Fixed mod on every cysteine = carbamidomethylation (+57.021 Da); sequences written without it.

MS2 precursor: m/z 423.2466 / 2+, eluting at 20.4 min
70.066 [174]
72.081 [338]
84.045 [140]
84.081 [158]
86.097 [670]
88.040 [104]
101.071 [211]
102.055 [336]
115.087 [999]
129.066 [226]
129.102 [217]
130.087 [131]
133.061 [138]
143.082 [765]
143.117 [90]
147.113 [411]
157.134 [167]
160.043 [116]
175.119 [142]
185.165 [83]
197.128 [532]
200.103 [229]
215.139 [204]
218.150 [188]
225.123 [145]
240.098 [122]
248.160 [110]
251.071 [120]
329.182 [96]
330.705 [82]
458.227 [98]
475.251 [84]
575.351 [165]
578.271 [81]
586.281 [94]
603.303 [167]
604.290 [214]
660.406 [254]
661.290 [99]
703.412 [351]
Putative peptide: AAGAGK[+43.0058]VTK
Confidence: high
Modifications: carbamylation on K6
Molecular formula: C35H64N12O12
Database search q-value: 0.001
Residues whose order the peaks leave open: G5-V7
Fragment annotation:
m/z 72.08: immonium V
m/z 84.08: immonium K-NH3
m/z 115.09: a2
m/z 129.10: y1-H2O
m/z 130.09: y1-NH3
m/z 143.08: b2
m/z 147.11: y1
m/z 200.10: b3
m/z 248.16: y2
m/z 575.35: y5
m/z 703.41: y7

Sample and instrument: Species of origin: Homo sapiens. The study asks how the long non-coding RNA LINC00955 suppresses colorectal cancer growth. Biotinylated LINC00955 RNA was used as a bait in an RNA pull-down from colorectal cancer cell lysate, and the bound proteins were identified by mass spectrometry. A negative control probe (antisense LINC00955) was run alongside. Digestion was done with trypsin. Instrument and fragmentation method: Q Exactive HF, HCD.